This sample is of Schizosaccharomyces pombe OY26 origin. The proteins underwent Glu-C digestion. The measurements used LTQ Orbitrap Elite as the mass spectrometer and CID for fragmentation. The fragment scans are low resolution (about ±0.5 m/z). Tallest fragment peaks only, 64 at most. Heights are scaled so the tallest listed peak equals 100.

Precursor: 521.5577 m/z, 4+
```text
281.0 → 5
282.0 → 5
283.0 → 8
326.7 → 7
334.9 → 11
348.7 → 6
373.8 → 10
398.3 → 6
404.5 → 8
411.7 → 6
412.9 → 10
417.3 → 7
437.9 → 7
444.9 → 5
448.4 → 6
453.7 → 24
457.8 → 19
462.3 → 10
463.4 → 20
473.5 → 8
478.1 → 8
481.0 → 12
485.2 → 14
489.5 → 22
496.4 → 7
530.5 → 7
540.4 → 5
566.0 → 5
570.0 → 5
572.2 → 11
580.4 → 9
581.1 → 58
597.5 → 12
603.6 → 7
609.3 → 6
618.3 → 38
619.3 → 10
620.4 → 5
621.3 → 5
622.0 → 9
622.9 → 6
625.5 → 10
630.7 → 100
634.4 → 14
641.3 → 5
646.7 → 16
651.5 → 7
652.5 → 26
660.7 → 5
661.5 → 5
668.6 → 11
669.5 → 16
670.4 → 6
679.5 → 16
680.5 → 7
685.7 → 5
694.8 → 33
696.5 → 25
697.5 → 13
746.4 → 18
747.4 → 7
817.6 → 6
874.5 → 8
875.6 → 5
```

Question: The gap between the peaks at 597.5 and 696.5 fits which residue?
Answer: A gap of 99.0 fits valine (V), residue mass 99.1.

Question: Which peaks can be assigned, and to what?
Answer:
y12²⁺ 630.7
y11²⁺ 581.1
y5 618.3
y13²⁺ 694.8
y19³⁺ 652.5
b7 696.5
b15³⁺ 489.5
y13³⁺ 463.4
y6 746.4
b7-NH3 679.5
b14²⁺ 669.5
b13²⁺ 634.4
b7 iso1 697.5
b6 597.5
b8²⁺ 412.9
y5 iso1 619.3
b9²⁺ 462.3
y6²⁺ 373.8
b6-NH3 580.4
y8 874.5
y10²⁺ 530.5
y6 iso1 747.4
b7-NH3 iso1 680.5
b5 540.4
y8 iso1 875.6
b11²⁺ 570.0

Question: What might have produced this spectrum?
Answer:
1) KARALGVKVTNAGAKVRSQE	firm, 99%

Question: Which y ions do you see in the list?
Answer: y5, y6, y8, y10, y11, y12, y13 and y19.

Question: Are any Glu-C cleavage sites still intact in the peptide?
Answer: No, none.

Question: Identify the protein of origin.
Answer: Large ribosomal subunit protein eL32A (rpl3202, P79015), residues 108 to 127; it is shared, with other genes numbering 1.